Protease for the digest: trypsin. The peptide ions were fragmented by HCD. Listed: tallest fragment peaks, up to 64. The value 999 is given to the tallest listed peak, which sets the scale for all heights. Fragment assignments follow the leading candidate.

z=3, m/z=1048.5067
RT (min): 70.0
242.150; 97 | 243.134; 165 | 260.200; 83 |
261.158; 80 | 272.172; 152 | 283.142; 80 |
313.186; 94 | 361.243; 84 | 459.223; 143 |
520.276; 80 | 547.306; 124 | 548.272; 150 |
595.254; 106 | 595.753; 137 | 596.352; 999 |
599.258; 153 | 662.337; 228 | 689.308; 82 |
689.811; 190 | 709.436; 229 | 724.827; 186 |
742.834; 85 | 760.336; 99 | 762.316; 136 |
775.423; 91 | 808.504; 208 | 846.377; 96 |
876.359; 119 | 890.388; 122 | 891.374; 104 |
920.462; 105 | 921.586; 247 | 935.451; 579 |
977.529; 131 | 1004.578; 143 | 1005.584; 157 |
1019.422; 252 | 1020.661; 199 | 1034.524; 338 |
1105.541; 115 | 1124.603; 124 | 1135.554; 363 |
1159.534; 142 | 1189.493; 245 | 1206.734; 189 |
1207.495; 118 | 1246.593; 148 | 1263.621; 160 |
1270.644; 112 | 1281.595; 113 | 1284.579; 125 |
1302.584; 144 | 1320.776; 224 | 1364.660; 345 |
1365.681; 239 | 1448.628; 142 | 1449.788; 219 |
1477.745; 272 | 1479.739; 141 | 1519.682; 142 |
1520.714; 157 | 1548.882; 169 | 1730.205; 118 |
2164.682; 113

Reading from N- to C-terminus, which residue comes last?
That is lysine (K).

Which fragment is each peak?
| m/z | ion |
|---|---|
| 242.15 | internal-IGA |
| 260.20 | y2 |
| 261.16 | internal-FL |
| 313.19 | internal-IGAA |
| 361.24 | y3 |
| 459.22 | y8-H2O 2+ |
| 547.31 | y5 |
| 595.25 | b10-H2O 2+ |
| 595.75 | b10-H2O 2+ isotope |
| 599.26 | b5 |
| 662.34 | y6 |
| 689.31 | b12 2+ |
| 724.83 | b13 2+ |
| 760.34 | b14 2+ |
| 762.32 | b6 |
| 775.42 | y7 |
| 890.39 | b7 |
| 935.45 | y8 |
| 1019.42 | b8 |
| 1034.52 | y9 |
| 1135.55 | y10 |
| 1189.49 | b10-H2O |
| 1207.50 | b10 |
| 1246.59 | y11-NH3 |
| 1263.62 | y11 |
| 1302.58 | b11-H2O |
| 1364.66 | y12 |
| 1448.63 | b13 |
| 1477.75 | y13 |
| 1479.74 | y26 2+ |
| 1519.68 | b14 |

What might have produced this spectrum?
* GQFHEYQESTIGAAFLTQTVC[Carbamidomethyl]LDDATIK, 99%

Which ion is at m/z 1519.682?
m/z 1519.682: b14, the first 14 residues (GQFHEYQESTIGAA), charge 1+.

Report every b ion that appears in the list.
b5, b6, b7, b8, b10, b12, b13 and b14.